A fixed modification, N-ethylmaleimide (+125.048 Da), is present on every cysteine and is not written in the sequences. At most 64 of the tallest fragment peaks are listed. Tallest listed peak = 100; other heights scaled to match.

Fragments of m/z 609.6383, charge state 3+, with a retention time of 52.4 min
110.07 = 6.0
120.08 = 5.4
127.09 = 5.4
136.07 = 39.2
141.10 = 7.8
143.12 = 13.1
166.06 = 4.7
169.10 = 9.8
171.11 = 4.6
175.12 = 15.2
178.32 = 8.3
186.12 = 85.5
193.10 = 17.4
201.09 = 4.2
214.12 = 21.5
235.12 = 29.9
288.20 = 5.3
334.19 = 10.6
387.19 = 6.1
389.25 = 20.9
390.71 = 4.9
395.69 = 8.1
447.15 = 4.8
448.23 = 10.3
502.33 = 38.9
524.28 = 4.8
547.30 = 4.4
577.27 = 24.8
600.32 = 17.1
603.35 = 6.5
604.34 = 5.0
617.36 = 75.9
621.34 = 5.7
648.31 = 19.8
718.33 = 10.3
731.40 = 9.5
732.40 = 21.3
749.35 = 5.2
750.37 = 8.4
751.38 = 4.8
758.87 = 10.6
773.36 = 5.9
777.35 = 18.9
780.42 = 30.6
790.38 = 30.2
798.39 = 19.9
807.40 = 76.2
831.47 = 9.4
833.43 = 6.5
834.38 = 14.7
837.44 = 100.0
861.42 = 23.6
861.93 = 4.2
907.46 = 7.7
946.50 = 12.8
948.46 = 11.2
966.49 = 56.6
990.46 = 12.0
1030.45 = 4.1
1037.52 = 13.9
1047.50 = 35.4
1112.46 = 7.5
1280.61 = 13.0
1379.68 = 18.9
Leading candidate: NVPHVNEAEGYDLTLR
Match confidence: 99%
Modified residues: none
Chemical formula: C79H123N23O27
Calculated mass: 1825.8959 Da
Precursor mass error: -1.5 ppm
Matched intensity: 73%
Bonds covered: 13 of 15
From protein: Putative microtubule-associated protein (FGENESH: predicted gene_9.470, A0A0K3CJZ6)
Measured neutral mass: 1825.893 Da
Residues the ladder does not order: N1-V2, N6-E7
Assignments: y7 837.44 | a2 186.12 | y14^2 807.40 | y5 617.36 | y8 966.49 | immonium Y 136.07 | y4 502.33 | y6 780.42 | b7 790.38 | int PH 235.12 | int PHVNE 577.27 | b8 861.42 | b2 214.12 | y3 389.25 | y14-H2O^2 798.39 | int PHVNEA 648.31 | y12 1379.68 | y1 175.12 | y9 1037.52 | y11 1280.61 | b9 990.46 | int VPH 334.19 | y13^2 758.87 | b4 448.23 | b7^2 395.69 | immonium H 110.07 | b7-NH3 773.36 | y2 288.20 | y6^2 390.71 | b5 547.30 | int EA 201.09 | b10-NH3 1030.45

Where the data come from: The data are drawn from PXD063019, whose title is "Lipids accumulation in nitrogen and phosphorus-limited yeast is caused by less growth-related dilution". The study covers Yarrowia lipolytica and Rhodotorula toruloides. Recorded for this sample: strain: IFO0880; material: cells; method: label-free data-dependent acquisition, Orbitrap Fusion Lumos. The peptides come from proteins digested with trypsin. Acquired with HCD fragmentation.